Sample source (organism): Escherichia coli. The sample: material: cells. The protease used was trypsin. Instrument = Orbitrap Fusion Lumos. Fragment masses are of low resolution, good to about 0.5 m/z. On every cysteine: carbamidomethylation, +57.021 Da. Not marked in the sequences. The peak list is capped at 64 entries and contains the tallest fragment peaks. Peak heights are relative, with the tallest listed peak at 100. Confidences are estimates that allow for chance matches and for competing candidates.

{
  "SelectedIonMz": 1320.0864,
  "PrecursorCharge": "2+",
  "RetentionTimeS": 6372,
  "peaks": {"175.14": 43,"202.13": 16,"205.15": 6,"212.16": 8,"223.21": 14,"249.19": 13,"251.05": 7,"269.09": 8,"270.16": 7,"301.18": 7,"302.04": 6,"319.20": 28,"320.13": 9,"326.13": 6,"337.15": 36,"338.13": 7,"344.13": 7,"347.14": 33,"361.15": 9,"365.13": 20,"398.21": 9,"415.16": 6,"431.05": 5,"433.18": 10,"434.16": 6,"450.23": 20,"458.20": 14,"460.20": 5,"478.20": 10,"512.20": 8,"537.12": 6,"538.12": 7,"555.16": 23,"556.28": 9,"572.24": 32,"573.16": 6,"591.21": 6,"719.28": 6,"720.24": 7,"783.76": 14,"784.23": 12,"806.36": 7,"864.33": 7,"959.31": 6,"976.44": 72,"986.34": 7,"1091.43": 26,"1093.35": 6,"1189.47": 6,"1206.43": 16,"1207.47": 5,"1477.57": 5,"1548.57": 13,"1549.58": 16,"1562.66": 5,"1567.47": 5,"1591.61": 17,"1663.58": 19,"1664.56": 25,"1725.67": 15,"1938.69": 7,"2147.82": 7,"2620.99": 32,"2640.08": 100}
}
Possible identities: {"GGSYIYSSEEGFRDDIGSFPNGER": "99%"}
Modifications: none; Chemical formula: C114H163N31O42; Monoisotopic mass: 2638.1572 Da; Mass error: +0.4 ppm; Explained intensity: 56%; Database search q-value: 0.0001; From protein: Protease 7 (ompT, P58603); Residues: 165-188; Precursor neutral mass: 2638.158 Da
Annotation:
y1	175.14
b3	202.13
a4	337.15
y3-NH3	344.13
b4-H2O	347.14
y3	361.15
b4	365.13
a5	450.23
y4-NH3	458.20
b5-H2O	460.20
b5	478.20
y5-NH3	555.16
y5-NH3 13C	556.28
y5	572.24
y5 13C	573.16
y6	719.28
y14²⁺	783.76
y7	806.36
y9-NH3	959.31
y9	976.44
y10	1091.43
y11-NH3	1189.47
y11	1206.43
y11 13C	1207.47
b14	1548.57
y14-NH3	1549.58
b15	1663.58
b15 13C	1664.56
b20-NH3	2147.82